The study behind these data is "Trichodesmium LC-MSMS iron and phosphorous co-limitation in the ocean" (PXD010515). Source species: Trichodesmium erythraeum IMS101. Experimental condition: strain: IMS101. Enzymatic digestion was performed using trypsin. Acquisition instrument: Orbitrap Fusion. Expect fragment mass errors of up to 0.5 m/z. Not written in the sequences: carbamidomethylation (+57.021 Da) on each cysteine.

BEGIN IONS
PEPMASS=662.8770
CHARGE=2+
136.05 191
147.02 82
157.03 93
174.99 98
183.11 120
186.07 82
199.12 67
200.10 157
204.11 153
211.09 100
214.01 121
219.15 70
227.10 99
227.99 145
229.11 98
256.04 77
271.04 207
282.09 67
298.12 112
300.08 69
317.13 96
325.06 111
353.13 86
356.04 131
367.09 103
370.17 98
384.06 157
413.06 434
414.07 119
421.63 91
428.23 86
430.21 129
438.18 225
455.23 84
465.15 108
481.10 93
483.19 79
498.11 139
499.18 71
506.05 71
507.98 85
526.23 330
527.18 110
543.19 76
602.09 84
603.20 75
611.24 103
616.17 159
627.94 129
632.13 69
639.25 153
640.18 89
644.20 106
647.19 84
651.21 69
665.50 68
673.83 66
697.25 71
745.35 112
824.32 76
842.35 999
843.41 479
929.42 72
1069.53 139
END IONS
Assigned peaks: 147.02 -> y1, 157.03 -> b2, 186.07 -> y2-18, 204.11 -> y2, 256.04 -> b3, 300.08 -> y3-17, 317.13 -> y3, 353.13 -> b4-17, 370.17 -> b4, 421.63 -> y8^2, 430.21 -> y4, 455.23 -> a5, 465.15 -> b5-18, 483.19 -> b5, 526.23 -> y10-18^2, 616.17 -> y6, 745.35 -> y7, 824.32 -> y8-18, 842.35 -> y8, 843.41 -> y8 isotope, 1069.53 -> y10
Top hit: VGVNLPEADIIGK
Est. probability: 0.99
Formula: C59H101N15O19 | Precursor error: -0.3 ppm | Precursor neutral mass: 1323.739 Da | Residues whose order the peaks leave open: V1-G2, A8-D9